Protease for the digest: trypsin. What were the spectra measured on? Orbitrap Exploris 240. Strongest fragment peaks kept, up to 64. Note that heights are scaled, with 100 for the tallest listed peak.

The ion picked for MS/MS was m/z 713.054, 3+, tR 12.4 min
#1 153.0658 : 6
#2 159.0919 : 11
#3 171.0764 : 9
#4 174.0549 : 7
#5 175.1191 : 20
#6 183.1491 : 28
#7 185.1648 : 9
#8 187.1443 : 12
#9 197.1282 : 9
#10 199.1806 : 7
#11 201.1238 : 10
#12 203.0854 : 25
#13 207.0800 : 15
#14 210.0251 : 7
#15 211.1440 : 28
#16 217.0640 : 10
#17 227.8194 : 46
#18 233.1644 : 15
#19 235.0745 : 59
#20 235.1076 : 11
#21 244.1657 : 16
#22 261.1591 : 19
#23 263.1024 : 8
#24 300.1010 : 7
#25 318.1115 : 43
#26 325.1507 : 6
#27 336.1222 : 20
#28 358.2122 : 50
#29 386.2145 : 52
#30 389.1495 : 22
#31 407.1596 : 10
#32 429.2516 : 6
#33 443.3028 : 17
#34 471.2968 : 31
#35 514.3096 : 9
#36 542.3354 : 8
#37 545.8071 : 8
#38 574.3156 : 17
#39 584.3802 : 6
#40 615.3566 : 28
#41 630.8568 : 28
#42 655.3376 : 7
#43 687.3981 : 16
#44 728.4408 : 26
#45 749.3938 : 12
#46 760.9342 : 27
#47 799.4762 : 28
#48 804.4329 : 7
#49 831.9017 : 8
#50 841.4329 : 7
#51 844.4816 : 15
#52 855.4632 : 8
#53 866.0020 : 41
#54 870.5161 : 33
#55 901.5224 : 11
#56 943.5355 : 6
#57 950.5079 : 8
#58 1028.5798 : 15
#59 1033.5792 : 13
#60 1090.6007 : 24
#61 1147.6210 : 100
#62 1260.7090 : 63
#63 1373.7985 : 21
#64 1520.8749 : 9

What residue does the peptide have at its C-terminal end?
R (arginine).

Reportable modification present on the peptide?
Yes. To report: oxidation on M1.

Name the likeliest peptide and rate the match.
M(ox)STAPIFILGGYAALTKPGGR
Match probability: 0.99

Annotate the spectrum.
175.1191 is y1; 386.2145 is y4; 514.3096 is y5; 615.3566 is y6; 728.4408 is y7; 799.4762 is y8; 870.5161 is y9; 1033.5792 is y10; 1090.6007 is y11; 545.8071 is y11++; 1147.6210 is y12; 574.3156 is y12++; 1260.7090 is y13; 630.8568 is y13++; 1373.7985 is y14; 687.3981 is y14++; 760.9342 is y15++; 866.0020 is y17++; 901.5224 is y18++; 235.0745 is b2; 336.1222 is b3; 407.1596 is b4; 943.5355 is y19-NH3++; 171.0764 is b2-CH4SO; 217.0640 is b2-H2O; 318.1115 is b3-H2O; 389.1495 is b4-H2O; 207.0800 is a2; 183.1491 is internal-PI-CO; 211.1440 is internal-PI; 233.1644 is internal-IF-CO; 235.1076 is internal-YA; 261.1591 is internal-IF; 358.2122 is internal-PIF; 429.2516 is internal-APIF; 471.2968 is internal-PIFI; 584.3802 is internal-PIFIL

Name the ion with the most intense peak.
The ion y12 gives the peak at m/z 1147.6210; it corresponds to the last 12 residues (GGYAALTKPGGR), charge 1+.

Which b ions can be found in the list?
b2, b3 and b4.

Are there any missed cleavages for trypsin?
It has none.